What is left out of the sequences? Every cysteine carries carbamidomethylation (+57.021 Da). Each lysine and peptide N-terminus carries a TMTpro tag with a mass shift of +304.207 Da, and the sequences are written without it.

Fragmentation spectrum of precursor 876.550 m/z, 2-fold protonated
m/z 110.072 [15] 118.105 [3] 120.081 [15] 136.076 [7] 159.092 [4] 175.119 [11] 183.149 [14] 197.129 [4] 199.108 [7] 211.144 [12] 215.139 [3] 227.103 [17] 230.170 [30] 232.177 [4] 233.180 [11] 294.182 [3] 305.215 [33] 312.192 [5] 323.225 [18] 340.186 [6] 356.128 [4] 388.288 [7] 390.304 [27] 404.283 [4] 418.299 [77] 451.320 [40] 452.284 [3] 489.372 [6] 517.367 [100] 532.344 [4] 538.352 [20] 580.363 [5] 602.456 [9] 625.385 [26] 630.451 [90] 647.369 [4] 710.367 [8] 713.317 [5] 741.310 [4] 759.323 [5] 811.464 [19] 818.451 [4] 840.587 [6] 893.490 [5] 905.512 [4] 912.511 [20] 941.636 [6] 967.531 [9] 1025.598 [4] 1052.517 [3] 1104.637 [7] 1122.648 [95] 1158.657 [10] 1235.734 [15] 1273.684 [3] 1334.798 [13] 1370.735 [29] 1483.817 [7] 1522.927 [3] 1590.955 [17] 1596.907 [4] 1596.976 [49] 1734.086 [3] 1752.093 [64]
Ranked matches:
1) IVIPLTWSSK, near certain, 99%
Elemental formula: C71[13C]14H140N14[15N]4O20 | Monoisotopic mass: 1751.0842 Da | Share of listed intensity explained: 68% | Bonds covered: 9 of 9 | Protein match: Calcium-activated chloride channel regulator 1-like isoform X1 (LOC103057888, A0A9F2PM62) | Residues: 76-85 | Taxon: Python bivittatus | Observed mass: 1751.085 Da | Order not shown by the fragments: none
Ions assigned:
517.367,b2
1122.648,y7
630.451,b3
418.299,b1
1752.093,precursor
451.320,y1
305.215,cleaved tag
390.304,a1
625.385,y3
912.511,y5
538.352,y2
811.464,y4
1235.734,y8
183.149,int. IP-CO
1334.798,y9
211.144,int. IP
602.456,a3
1104.637,y7-H2O
840.587,b5
489.372,a2
941.636,b6
312.192,int. PLT
159.092,imm(W)
1025.598,y6
197.129,int. LT-H2O
215.139,int. LT
294.182,int. PLT-H2O

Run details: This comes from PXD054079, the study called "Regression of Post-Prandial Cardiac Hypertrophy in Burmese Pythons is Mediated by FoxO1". Organism of origin: Python bivittatus. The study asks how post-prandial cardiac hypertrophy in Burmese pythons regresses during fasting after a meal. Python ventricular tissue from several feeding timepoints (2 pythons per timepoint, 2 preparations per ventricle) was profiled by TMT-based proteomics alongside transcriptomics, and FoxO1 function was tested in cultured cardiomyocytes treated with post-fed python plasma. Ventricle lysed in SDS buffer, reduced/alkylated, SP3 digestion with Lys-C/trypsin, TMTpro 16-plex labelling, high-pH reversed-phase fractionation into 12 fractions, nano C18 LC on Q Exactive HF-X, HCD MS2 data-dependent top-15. Conditions of this sample: material: heart ventricle tissue; mixed: pooled feeding timepoints (TMT multiplex). Digestion enzyme: trypsin. Instrument used: Q Exactive HF-X. Fragment m/z values are singly charged equivalents where a charge could be assigned, and as recorded otherwise.